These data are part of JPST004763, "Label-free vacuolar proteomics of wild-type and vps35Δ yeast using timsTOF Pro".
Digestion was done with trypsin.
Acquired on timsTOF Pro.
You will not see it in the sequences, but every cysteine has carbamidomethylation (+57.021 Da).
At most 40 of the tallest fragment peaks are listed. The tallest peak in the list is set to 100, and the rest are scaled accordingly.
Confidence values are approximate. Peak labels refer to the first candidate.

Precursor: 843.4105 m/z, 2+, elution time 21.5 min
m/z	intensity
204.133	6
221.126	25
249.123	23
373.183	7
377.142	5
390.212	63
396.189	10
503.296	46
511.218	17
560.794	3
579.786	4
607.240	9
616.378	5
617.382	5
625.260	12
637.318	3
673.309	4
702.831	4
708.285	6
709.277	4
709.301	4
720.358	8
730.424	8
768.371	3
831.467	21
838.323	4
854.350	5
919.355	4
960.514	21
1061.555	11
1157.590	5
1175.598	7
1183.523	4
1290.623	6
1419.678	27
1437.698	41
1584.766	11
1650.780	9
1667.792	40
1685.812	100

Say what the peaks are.
204.133 = y2 +GK, 390.212 = y3 +W, 503.296 = y4 +I, 616.378 = y5 +I, 730.424 = y6 +N, 831.467 = y7 +T, 960.514 = y8 +E, 1061.555 = y9 +T, 1175.598 = y10 +N, 1290.623 = y11 +D, 1437.698 = y12 +F, 1584.766 = y13 +F, 249.123 = b2 +TF, 396.189 = b3 +F, 511.218 = b4 +D, 625.260 = b5 +N, 1183.523 = b10, 373.183 = y3-NH3, 1157.590 = y10-H2O, 579.786 = y10-NH3++, 1419.678 = y12-H2O, 709.277 = b6-NH3, 838.323 = b7-NH3, 221.126 = a2, 1685.812 = precursor, 377.142 = FDN internal

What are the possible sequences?
- TFFDNTETNIIWGK (0.99)

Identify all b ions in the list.
b2, b3, b4, b5 and b10.

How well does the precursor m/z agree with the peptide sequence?
By calculation the m/z is 843.4121, which means an error of -1.9 ppm.

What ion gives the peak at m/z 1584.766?
m/z 1584.766 is labelled y13, which refers to the last 13 residues (FFDNTETNIIWGK), charge 1+.

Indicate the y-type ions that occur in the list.
y2, y3, y4, y5, y6, y7, y8, y9, y10, y11, y12 and y13.